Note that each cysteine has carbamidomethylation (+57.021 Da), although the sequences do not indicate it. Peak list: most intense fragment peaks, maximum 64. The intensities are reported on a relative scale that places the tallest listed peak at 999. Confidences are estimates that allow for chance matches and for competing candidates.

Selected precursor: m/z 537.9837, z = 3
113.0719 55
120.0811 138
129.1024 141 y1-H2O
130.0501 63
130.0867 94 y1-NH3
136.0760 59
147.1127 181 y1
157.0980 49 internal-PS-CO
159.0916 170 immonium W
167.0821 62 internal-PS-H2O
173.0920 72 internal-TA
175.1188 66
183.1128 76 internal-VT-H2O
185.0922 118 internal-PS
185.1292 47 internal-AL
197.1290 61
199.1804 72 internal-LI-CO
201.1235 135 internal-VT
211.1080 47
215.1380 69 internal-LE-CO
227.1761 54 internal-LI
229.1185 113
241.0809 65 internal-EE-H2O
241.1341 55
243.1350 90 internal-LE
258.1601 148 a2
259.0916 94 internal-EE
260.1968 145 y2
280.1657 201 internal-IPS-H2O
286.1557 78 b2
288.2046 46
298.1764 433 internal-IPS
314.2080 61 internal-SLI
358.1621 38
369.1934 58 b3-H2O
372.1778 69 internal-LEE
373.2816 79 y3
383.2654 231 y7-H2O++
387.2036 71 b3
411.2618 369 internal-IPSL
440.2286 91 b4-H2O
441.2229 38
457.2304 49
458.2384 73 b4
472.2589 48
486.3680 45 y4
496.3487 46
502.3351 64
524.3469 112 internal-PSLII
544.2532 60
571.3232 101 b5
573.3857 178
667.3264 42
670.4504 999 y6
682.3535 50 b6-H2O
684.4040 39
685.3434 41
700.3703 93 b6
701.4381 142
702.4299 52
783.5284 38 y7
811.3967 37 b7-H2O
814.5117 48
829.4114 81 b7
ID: WVTALEEIPSLIIK (very high, 99%)
Mods: none
Chemical formula: C77H126N16O21
Theoretical neutral mass: 1610.9283 Da
Explained intensity: 77%
Protein match: Protein virilizer homolog (VIRMA, Q69YN4)
Position in protein: 400-413

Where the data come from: Biological source: Homo sapiens. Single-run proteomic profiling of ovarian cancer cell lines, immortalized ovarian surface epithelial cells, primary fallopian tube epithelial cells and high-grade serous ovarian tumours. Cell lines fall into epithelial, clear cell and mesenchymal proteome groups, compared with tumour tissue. The sample: material: cell line; strain: OVCAR5. Proteins were digested with trypsin. The technique used to fragment the peptides was HCD.